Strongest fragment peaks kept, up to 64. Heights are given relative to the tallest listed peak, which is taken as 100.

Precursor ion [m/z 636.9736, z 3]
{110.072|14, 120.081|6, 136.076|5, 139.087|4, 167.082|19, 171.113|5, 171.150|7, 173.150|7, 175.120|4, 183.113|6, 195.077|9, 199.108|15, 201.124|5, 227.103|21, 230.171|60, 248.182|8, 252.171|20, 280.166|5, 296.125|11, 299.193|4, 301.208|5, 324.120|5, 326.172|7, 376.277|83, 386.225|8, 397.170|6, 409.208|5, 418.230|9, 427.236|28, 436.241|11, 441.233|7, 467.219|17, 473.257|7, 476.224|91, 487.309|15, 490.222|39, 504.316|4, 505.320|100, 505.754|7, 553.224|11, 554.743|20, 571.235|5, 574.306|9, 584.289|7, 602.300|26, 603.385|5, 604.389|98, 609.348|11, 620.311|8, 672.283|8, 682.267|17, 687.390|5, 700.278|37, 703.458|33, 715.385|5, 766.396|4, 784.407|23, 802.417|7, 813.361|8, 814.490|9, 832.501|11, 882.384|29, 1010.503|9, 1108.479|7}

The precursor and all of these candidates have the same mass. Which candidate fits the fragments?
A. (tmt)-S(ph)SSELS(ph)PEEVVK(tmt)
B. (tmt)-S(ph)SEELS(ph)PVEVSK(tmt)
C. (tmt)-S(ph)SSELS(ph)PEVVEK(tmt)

(C)
Tally of matched b and y ions: 7 for A, 2 for B and 9 for C.

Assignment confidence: fairly high, 90%
Other contenders: (tmt)-SS(ph)SELS(ph)PEVVEK(tmt) (very low, 5%)
Fragment ions for the leading candidate: internal-PE-CO at 199.108, internal-PE at 227.103, cleaved tag at 230.171, internal-PEV at 326.172, y1 at 376.277, b2-H3PO4 at 386.225, b1 at 397.170, b3-H3PO4 at 473.257, y2-H2O at 487.309, y2 at 505.320, b3-H2O at 553.224, b3 at 571.235, b4-H3PO4 at 602.300, y3 at 604.389, a4 at 672.283, b4-H2O at 682.267, b4 at 700.278, y4 at 703.458, b5-H3PO4 at 715.385, b5 at 813.361, y5-H2O at 814.490, y5 at 832.501, b6-H3PO4 at 882.384, b8-H3PO4 at 1108.479